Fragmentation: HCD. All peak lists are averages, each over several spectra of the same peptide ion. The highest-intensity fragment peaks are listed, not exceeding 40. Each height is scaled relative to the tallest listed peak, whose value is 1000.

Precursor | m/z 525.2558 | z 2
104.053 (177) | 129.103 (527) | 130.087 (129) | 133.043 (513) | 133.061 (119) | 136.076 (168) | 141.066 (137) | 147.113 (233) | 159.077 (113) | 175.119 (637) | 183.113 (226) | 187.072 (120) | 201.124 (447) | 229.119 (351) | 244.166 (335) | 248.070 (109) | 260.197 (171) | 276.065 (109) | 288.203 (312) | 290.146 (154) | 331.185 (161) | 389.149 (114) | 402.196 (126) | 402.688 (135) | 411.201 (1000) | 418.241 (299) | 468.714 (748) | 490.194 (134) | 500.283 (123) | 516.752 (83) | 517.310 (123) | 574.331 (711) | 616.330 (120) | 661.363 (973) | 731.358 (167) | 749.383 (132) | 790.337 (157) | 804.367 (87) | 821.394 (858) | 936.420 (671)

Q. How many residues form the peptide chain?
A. 9 residues in total.

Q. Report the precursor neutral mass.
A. 1048.497 Da = 2 × (m/z − 1.00728).

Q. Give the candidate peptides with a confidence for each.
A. LDC(cam)SGVKDR
Estimated probability: 99%
Lower-ranked matches: nothing close

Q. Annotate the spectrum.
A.
* 133.04 = imm(C(cam))
* 175.12 = y1
* 201.12 = a2
* 229.12 = b2
* 248.07 = internal-C(cam)S
* 276.07 = internal-DC(cam)
* 290.15 = y2
* 331.19 = y6²⁺
* 389.15 = b3
* 402.20 = y7-H2O²⁺
* 402.69 = y7-NH3²⁺
* 411.20 = y7²⁺
* 418.24 = y3
* 468.71 = y8²⁺
* 500.28 = y4-NH3
* 517.31 = y4
* 574.33 = y5
* 661.36 = y6
* 804.37 = y7-NH3
* 821.39 = y7
* 936.42 = y8

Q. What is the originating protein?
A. Small ribosomal subunit protein uS12 (rpsL, P0A7S3), residues 102 to 110.

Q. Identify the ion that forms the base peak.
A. The ion observed at m/z 411.201 is y7²⁺. It represents the last 7 residues (CSGVKDR), charge 2+.